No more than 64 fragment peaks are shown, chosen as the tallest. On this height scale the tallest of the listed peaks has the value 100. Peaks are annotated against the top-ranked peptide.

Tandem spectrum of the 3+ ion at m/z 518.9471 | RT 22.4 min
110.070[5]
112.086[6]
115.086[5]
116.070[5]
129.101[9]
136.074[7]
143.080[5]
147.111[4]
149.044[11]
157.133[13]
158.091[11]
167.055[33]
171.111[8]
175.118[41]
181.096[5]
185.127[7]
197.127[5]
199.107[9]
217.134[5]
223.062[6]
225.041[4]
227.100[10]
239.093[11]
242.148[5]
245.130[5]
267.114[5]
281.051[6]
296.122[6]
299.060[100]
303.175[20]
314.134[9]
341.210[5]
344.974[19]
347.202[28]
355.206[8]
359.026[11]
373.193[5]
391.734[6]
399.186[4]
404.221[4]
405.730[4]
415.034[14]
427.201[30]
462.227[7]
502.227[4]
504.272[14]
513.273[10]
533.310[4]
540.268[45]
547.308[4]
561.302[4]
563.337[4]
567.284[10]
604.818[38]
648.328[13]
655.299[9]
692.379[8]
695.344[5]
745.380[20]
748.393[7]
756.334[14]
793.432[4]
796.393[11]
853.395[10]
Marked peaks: y1 = 175.118, b11^2 = 604.818, y3 = 347.202, y7 = 745.380, y6 = 648.328, y1-NH3 = 158.091, p-NH3^3 = 513.273, b6-NH3 = 692.379, b6^2 = 355.206, y4 = 462.227, Imm-R-NH3 = 112.086, y7^2 = 373.193, b10^2 = 547.308, b7^2 = 405.730, y5 = 561.302, b7-NH3 = 793.432, int. PSVD = 399.186, b5-NH3 = 563.337
Match: RLRPGETPSVDTAR - near certain, 99%
Mods: none
Monoisotopic mass: 1553.8274 Da
Share of listed intensity explained: 29%
Bonds covered: 7 of 13
Stretches of unproven order: R1-E6, T12-A13
Likely also present: AAVTQYATGR/2 at m/z 519.27, with b2 = 143.080, b3 = 242.148, y4 = 404.221, y5 = 567.284, y6 = 695.344, y7 = 796.393

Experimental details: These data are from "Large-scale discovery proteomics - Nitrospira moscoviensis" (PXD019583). Organism: Nitrospira moscoviensis. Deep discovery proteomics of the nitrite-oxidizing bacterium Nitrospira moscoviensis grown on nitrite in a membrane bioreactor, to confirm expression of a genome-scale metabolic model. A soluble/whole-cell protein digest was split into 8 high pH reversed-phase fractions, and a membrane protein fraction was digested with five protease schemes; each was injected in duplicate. The proteins had been digested by trypsin. Spectrometer: Q Exactive.